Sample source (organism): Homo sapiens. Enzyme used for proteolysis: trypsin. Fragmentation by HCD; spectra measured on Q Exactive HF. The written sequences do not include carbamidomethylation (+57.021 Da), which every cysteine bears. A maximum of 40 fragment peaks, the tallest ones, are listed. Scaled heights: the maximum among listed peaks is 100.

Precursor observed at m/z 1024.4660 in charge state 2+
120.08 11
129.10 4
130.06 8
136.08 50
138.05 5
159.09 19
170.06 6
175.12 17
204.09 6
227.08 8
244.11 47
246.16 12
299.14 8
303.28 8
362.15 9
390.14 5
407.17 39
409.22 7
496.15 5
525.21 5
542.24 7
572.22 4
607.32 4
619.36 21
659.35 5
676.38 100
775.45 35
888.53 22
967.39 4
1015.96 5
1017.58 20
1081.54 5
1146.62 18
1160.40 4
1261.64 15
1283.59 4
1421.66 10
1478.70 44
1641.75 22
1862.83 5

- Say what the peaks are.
  y1 175.12
y2 246.16
y3 409.22
y5 619.36
y6 676.38
y7 775.45
y8 888.53
y9 1017.58
y10 1146.62
y11 1261.64
y12 1421.66
y13 1478.70
y14 1641.75
b2 244.11
b3 407.17
b9 1160.40
y6-NH3 659.35
precursor-NH3 2+ 1015.96
int YGCD 496.15
immonium Y 136.08
immonium W 159.09

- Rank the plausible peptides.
  WGYYGCDEELVGPLYAR
Conf.: 99%
Lower-ranked matches: none

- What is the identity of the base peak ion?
  The ion y6 gives the peak at m/z 676.38; it corresponds to the last 6 residues (GPLYAR), charge 1+.

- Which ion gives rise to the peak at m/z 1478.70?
  m/z 1478.70 is identified as y13, representing the last 13 residues (GCDEELVGPLYAR), charge 1+.